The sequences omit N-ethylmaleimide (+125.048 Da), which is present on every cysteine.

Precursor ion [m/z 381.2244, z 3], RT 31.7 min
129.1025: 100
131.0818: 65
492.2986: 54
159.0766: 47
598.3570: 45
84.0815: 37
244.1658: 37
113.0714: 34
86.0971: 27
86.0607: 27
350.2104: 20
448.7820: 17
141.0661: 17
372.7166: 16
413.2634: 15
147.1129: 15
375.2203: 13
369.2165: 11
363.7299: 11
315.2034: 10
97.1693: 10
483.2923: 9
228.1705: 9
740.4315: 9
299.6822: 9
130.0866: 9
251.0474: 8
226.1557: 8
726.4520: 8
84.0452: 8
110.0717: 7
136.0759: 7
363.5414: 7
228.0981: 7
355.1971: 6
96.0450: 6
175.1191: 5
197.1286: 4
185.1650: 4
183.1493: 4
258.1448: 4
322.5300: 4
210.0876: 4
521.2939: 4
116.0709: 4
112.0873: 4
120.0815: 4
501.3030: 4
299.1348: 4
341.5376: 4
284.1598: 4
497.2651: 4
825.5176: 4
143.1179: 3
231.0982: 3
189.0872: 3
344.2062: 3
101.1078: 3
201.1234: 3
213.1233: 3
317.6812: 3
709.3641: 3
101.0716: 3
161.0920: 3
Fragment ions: 129.1025 = y(1)-H2O, 131.0818 = a(2), 492.2986 = y(10)(2+), 159.0766 = b(2), 598.3570 = y(6), 84.0815 = immonium K-NH3, 244.1658 = y(2), 448.7820 = y(9)(2+), 141.0661 = b(2)-H2O, 413.2634 = y(8)(2+), 147.1129 = y(1), 375.2203 = precursor-H2O(3+), 363.7299 = y(7)(2+), 315.2034 = y(3), 483.2923 = y(5)-H2O, 228.1705 = int(VK), 299.6822 = y(6)(2+), 130.0866 = y(1)-NH3, 226.1557 = y(2)-H2O, 726.4520 = y(7), 228.0981 = b(3)-H2O, 355.1971 = int(PSVA), 258.1448 = int(SAV), 501.3030 = y(5), 299.1348 = b(4)-H2O, 284.1598 = int(PSV), 825.5176 = y(8), 189.0872 = int(TS), 101.1078 = immonium K, 161.0920 = int(TS-CO)
Best match: GTSAVKPSVAPK 0.99
Modified residues: none | Chemical formula: C50H88N14O16 | Calculated monoisotopic mass: 1140.6503 Da | Precursor error: +1.0 ppm | Matched intensity: 68% | Backbone bonds with an ion: 9 of 11 | Protein: RNA-binding protein 4F (Rnp4F, Q9W4D2) | Taxon: Drosophila melanogaster | Observed mass: 1140.651 Da

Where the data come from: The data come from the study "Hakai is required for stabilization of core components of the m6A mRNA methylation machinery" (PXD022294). Sample from Drosophila melanogaster. Sample details: strain: S2R+; material: cells; genotype: control knockdown (lacZ dsRNA). Digestion: trypsin. Mass spectrometer: Q Exactive Plus. Fragmentation method: HCD.